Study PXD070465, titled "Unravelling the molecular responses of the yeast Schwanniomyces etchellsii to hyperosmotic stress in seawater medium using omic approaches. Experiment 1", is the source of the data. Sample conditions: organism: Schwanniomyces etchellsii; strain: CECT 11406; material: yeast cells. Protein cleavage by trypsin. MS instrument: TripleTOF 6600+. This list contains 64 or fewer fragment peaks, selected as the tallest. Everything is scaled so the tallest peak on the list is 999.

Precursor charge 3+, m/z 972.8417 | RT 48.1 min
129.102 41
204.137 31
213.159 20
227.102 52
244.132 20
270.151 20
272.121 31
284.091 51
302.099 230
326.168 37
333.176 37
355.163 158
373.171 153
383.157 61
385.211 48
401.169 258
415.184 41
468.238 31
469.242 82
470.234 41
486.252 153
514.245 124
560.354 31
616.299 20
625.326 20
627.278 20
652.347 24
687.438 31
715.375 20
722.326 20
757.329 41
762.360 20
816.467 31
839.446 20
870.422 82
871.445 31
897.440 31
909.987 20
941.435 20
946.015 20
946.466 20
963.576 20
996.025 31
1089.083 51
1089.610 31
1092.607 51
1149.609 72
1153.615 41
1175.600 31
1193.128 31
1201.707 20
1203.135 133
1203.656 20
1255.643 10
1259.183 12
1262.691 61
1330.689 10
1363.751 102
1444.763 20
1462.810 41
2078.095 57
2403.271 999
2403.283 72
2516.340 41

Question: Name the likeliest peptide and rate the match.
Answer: EGDVIPEVSTAGDIAVTLGEFEKLLEGK
Confidence in the match: very high, 99%
Alternative assignments: n/a

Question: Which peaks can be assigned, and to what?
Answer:
* 2403.271 = y23
* 401.169 = b4
* 302.099 = b3
* 373.171 = a4
* 486.252 = a5
* 514.245 = b5
* 1363.751 = y12
* 1149.609 = y10
* 383.157 = b4-18
* 1262.691 = y11
* 2078.095 = y20
* 227.102 = int PE
* 284.091 = b3-18
* 1089.083 = y21^2
* 1092.607 = y9
* 129.102 = y1-18
* 1153.615 = y22^2
* 1462.810 = y13
* 2516.340 = y24
* 326.168 = int PEV
* 333.176 = y3
* 204.137 = y2
* 272.121 = int GDV
* 687.438 = y6
* 816.467 = y7
* 996.025 = y19^2
* 1193.128 = y23-18^2
* 213.159 = int VI
* 722.326 = b7-18
* 909.987 = y17^2

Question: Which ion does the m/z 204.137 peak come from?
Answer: The ion at m/z 204.137 is y2, corresponding to the last 2 residues (GK), charge 1+.

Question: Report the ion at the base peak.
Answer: You are looking at y23 at m/z 2403.271, which corresponds to the last 23 residues (PEVSTAGDIAVTLGEFEKLLEGK), charge 1+.

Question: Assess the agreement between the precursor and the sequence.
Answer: The computed m/z is 972.8411; the error is therefore +0.6 ppm.